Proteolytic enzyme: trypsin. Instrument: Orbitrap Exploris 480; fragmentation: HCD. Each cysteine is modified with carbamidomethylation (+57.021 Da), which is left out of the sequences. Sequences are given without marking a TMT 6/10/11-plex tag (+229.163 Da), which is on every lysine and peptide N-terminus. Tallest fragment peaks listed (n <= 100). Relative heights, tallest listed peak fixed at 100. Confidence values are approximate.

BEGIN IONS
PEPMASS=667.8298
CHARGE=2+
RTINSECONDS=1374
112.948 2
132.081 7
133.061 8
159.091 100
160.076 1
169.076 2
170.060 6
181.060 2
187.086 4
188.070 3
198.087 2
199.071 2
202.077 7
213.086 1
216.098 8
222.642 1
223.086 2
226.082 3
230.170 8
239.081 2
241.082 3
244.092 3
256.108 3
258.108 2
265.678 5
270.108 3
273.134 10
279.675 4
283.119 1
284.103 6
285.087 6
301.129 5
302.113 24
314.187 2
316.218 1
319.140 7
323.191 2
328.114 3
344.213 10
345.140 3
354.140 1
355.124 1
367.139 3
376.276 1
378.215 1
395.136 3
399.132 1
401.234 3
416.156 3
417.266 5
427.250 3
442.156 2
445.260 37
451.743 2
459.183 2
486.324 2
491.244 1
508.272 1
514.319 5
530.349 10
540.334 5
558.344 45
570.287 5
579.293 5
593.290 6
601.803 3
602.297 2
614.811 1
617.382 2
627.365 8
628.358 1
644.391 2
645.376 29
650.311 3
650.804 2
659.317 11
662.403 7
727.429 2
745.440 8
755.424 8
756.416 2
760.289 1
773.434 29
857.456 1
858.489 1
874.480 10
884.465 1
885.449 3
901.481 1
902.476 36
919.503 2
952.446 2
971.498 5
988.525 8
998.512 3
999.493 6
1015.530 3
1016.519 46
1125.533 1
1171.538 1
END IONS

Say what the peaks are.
[(133.06, "y1 +N"), (319.14, "y2 +W"), (344.21, "b1 +N"), (445.26, "b2 +T"), (558.34, "b3 +I"), (645.38, "b4 +S"), (773.43, "b5 +Q"), (902.48, "b6 +E"), (1016.52, "b7 +N"), (301.13, "y2-H2O"), (302.11, "y2-NH3"), (416.16, "y3-NH3"), (760.29, "y6-NH3"), (427.25, "b2-H2O"), (540.33, "b3-H2O"), (627.37, "b4-H2O"), (755.42, "b5-H2O"), (884.47, "b6-H2O"), (885.45, "b6-NH3"), (998.51, "b7-H2O"), (999.49, "b7-NH3"), (316.22, "a1"), (417.27, "a2"), (530.35, "a3"), (617.38, "a4"), (745.44, "a5"), (874.48, "a6"), (988.53, "a7"), (659.32, "parent-NH3 2+"), (198.09, "int. SQ-H2O"), (216.10, "int. SQ"), (226.08, "int. EN-H2O"), (244.09, "int. EN"), (258.11, "int. QE"), (345.14, "int. SQE"), (459.18, "int. SQEN"), (159.09, "Imm-W"), (230.17, "cleaved tag")]

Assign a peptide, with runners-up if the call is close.
1) NTISQENWN (very high, 99%)